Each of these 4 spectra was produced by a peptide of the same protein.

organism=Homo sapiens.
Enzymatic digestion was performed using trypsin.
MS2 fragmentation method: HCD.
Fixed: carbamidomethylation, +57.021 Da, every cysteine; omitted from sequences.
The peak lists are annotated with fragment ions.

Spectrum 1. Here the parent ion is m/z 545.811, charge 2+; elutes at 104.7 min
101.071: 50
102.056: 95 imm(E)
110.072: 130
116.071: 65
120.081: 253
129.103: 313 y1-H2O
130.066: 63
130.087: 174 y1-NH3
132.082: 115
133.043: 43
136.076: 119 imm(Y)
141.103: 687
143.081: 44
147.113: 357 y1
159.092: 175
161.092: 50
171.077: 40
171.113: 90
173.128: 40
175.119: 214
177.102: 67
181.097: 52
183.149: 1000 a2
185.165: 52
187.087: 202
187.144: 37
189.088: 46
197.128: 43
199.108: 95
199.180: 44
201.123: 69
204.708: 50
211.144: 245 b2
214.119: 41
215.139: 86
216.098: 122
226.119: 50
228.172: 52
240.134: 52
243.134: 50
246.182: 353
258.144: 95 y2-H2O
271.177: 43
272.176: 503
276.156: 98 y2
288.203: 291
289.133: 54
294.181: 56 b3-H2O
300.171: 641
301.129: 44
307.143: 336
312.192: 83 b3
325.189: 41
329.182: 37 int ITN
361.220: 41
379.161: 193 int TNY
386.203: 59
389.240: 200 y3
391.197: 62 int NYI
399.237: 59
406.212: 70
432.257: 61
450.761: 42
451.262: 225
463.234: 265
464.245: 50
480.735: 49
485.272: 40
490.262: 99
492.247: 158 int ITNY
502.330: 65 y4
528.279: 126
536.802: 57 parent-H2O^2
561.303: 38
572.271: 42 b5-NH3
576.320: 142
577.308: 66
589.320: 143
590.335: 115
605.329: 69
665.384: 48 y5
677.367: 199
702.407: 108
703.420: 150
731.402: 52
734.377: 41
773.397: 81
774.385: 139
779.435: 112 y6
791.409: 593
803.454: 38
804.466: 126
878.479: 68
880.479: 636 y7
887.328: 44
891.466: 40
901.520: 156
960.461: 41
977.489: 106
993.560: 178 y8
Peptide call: PITNYILEK, 99%

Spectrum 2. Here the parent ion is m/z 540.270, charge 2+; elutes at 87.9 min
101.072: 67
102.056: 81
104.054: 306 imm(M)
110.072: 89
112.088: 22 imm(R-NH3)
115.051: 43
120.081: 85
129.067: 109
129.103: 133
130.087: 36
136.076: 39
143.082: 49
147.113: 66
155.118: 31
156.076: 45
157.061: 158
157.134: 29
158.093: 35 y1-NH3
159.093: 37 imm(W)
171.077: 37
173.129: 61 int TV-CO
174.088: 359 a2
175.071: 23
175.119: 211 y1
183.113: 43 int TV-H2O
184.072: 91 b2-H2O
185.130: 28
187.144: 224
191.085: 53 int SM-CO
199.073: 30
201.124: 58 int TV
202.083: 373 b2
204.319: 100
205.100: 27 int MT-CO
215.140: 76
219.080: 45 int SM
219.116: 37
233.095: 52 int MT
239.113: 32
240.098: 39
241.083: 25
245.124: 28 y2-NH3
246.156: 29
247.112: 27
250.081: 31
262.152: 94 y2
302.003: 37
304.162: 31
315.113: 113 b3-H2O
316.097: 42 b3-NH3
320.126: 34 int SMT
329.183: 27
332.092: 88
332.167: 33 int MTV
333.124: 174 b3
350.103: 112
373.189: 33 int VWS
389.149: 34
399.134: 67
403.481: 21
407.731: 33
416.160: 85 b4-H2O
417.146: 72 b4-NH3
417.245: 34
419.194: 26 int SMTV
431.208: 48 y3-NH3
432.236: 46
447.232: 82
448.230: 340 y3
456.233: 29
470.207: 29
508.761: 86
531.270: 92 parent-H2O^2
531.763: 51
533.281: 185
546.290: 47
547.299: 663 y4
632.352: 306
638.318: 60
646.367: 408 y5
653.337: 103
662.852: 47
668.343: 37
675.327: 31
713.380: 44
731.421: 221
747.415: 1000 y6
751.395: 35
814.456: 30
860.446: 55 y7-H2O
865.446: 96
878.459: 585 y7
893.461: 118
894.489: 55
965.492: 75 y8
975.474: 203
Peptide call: NSMTVVWSR, 99%

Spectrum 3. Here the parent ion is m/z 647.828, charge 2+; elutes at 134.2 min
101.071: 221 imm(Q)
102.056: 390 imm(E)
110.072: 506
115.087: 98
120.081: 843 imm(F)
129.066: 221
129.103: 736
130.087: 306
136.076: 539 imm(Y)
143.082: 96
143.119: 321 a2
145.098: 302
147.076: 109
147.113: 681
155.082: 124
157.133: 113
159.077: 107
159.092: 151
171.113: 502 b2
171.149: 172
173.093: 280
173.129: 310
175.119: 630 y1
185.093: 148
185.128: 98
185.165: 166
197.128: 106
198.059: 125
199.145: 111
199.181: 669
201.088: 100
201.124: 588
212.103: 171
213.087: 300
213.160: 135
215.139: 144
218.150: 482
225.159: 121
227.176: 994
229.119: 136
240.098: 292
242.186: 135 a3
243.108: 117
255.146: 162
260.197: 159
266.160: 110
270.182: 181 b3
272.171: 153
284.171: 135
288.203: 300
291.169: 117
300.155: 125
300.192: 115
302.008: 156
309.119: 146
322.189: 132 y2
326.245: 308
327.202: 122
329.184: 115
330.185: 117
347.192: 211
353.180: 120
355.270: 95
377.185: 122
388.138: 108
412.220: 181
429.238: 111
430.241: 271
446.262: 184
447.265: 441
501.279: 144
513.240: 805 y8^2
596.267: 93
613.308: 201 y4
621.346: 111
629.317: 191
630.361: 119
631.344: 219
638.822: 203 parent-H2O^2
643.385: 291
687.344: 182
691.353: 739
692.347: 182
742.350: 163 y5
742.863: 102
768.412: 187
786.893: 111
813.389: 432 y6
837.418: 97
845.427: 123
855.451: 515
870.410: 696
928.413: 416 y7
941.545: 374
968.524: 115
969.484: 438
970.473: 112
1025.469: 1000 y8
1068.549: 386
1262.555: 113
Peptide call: GLVPDAEYQFR, 99%

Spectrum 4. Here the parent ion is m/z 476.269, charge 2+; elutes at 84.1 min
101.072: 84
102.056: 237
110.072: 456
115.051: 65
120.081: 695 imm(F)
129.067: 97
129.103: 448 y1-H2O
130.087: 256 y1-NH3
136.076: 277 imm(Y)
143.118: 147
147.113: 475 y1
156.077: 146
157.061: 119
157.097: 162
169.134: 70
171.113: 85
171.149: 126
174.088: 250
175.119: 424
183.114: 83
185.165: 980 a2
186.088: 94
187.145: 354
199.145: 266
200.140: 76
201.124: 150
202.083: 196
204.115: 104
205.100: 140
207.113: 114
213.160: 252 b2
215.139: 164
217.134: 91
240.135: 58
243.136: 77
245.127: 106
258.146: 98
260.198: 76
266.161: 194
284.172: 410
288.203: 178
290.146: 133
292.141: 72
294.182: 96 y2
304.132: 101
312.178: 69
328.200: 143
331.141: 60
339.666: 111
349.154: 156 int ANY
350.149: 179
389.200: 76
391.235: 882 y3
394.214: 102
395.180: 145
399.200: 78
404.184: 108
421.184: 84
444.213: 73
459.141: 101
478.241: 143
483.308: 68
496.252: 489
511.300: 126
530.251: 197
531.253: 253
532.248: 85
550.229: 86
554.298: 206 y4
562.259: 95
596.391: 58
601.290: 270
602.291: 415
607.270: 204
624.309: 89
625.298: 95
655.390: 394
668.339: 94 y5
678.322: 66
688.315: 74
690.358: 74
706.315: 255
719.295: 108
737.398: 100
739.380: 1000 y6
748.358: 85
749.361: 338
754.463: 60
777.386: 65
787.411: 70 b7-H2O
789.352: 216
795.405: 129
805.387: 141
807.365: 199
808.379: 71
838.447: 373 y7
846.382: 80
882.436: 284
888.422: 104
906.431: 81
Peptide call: IVANYPFK, 99%

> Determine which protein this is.
Titin (TTN, Q8WZ42).